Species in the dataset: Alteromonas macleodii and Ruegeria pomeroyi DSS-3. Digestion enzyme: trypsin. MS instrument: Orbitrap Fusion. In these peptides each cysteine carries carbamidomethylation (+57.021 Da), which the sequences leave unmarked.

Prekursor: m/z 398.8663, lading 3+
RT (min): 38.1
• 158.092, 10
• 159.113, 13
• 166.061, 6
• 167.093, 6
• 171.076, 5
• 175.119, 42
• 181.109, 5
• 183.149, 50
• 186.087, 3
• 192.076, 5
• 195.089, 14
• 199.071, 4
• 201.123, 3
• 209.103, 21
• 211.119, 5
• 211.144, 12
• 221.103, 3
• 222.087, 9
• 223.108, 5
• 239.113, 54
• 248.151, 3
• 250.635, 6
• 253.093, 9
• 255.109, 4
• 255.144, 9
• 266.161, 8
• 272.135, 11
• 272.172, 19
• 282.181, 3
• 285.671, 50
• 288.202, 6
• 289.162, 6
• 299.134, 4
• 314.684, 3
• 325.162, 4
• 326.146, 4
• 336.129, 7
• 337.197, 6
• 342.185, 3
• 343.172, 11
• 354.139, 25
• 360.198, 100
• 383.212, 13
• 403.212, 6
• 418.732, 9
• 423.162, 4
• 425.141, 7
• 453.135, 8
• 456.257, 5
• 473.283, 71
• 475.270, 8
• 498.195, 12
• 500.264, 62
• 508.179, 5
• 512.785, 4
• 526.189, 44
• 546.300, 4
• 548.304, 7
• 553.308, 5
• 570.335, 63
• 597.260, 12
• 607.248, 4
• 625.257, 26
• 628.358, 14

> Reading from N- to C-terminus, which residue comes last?
Arginine, symbol R.

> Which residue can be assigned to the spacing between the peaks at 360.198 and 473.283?
The interval measures 113.085 and matches leucine or isoleucine (L/I), residue mass 113.084.

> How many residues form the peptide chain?
The peptide has 11 residues.

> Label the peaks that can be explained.
175.119: y1
289.162: y2
360.198: y3
473.283: y4
570.335: y5
285.671: y5^2+
239.113: b2
354.139: b3
526.189: b5
625.257: b6
158.092: y1-NH3
272.135: y2-NH3
342.185: y3-H2O
343.172: y3-NH3
456.257: y4-NH3
553.308: y5-NH3
221.103: b2-H2O
336.129: b3-H2O
508.179: b5-H2O
607.248: b6-H2O
211.119: a2
326.146: a3
498.195: a5
597.260: a6
183.149: internal PI-CO
186.087: internal AN
211.144: internal PI
253.093: internal HD
282.181: internal PIA
425.141: internal HDN(deam)G

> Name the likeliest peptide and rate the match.
THDN(deam)GVPIANR
Confidence in the match: 0.95
Other possibilities: none close